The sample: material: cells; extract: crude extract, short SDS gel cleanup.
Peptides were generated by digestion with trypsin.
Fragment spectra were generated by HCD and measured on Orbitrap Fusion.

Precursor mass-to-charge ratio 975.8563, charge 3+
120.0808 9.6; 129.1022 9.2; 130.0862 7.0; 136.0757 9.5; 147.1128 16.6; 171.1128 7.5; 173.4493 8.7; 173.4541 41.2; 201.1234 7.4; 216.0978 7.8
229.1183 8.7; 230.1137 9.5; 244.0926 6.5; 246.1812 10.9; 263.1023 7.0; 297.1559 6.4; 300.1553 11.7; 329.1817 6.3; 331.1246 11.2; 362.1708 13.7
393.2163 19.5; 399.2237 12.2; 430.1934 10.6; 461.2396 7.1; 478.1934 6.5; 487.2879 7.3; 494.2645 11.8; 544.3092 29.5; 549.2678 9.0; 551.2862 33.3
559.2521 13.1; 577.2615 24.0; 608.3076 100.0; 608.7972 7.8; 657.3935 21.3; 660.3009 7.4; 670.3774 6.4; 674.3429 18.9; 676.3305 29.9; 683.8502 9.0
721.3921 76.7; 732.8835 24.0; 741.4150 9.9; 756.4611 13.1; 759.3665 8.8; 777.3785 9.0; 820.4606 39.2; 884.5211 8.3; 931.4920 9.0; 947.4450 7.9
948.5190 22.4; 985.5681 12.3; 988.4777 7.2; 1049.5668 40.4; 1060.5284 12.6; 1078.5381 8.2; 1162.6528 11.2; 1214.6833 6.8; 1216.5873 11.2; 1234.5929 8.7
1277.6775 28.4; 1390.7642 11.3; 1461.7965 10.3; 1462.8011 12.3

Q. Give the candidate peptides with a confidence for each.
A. VSQDFVTSTLSSIVALDLTQVIGGTM(+15.99)VK 0.99

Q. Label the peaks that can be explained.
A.
m/z 120.0808: imm F
m/z 129.1022: y1-H2O
m/z 130.0862: y1-NH3
m/z 147.1128: y1
m/z 171.1128: internal-VA
m/z 201.1234: internal-VT
m/z 216.0978: internal-SQ
m/z 229.1183: internal-LD
m/z 230.1137: internal-TQ
m/z 244.0926: internal-QD
m/z 246.1812: y2
m/z 263.1023: internal-DF
m/z 297.1559: b3-H2O
m/z 300.1553: internal-ALD
m/z 329.1817: internal-TQV
m/z 331.1246: internal-SQD
m/z 362.1708: internal-DFV
m/z 393.2163: y3
m/z 399.2237: internal-VALD
m/z 430.1934: b4
m/z 478.1934: internal-SQDF
m/z 487.2879: y5-CH4SO
m/z 494.2645: y4
m/z 544.3092: y6-CH4SO
m/z 549.2678: a5
m/z 551.2862: y5
m/z 559.2521: b5-H2O
m/z 577.2615: b5
m/z 608.3076: y6
m/z 657.3935: y7-CH4SO
m/z 676.3305: b6
m/z 721.3921: y7
m/z 756.4611: y8-CH4SO
m/z 759.3665: b7-H2O
m/z 777.3785: b7
m/z 820.4606: y8
m/z 884.5211: y9-CH4SO
m/z 931.4920: y9-NH3
m/z 947.4450: b9-H2O
m/z 948.5190: y9
m/z 985.5681: y10-CH4SO
m/z 1049.5668: y10
m/z 1060.5284: b10-H2O
m/z 1078.5381: b10
m/z 1162.6528: y11
m/z 1234.5929: b12-H2O
m/z 1277.6775: y12
m/z 1390.7642: y13
m/z 1461.7965: y14
m/z 1462.8011: y14 isotope

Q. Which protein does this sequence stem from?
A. Glyceraldehyde-3-phosphate dehydrogenase (gapA, A0AA86AL51, Sulfurospirillum multivorans), residues 281 to 308.